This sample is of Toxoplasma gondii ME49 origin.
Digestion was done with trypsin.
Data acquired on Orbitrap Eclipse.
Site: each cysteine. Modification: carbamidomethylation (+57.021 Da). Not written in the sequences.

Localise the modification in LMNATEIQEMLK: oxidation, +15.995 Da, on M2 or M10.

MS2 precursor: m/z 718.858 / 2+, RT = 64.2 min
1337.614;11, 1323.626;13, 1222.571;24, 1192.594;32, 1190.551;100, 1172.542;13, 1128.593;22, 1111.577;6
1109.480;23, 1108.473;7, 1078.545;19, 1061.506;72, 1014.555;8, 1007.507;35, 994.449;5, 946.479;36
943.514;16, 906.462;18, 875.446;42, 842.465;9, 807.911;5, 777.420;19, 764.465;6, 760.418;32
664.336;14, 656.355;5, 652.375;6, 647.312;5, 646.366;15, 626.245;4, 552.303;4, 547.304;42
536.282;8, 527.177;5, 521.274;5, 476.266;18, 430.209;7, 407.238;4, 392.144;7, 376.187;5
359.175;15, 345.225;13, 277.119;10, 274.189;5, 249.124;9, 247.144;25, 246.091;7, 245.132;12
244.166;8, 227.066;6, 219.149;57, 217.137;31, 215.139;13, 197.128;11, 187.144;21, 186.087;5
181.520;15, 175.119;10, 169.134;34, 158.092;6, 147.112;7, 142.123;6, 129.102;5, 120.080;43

What is seen for y6 at 777.420, y8 at 1007.507 and y10 at 1192.594 fits M10 and does not fit M2. The modified site is M10, giving LMNATEIQEM[Oxidation]LK.

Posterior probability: 0.99
Peaks accounted for: 129.102 y1-H2O | 147.112 y1 | 217.137 a2 | 245.132 b2 | 359.175 b3 | 407.238 y3 | 430.209 b4 | 536.282 y4 | 647.312 y5-NH3 | 664.336 y5 | 777.420 y6 | 842.465 y7-CH4SO | 906.462 y7 | 943.514 y8-CH4SO | 1007.507 y8 | 1061.506 y9-NH3 | 1078.545 y9 | 1128.593 y10-CH4SO | 1192.594 y10 | 1323.626 y11
Probably mixed in: VFEDADNVAMAVR, 2+, precursor 718.85. Ions: 175.119 y1 | 247.144 b2 | 274.189 y2 | 345.225 y3 | 376.187 b3 | 476.266 y4 | 547.304 y5 | 760.418 y7 | 875.446 y8 | 946.479 y9 | 1190.551 y11 | 1337.614 y12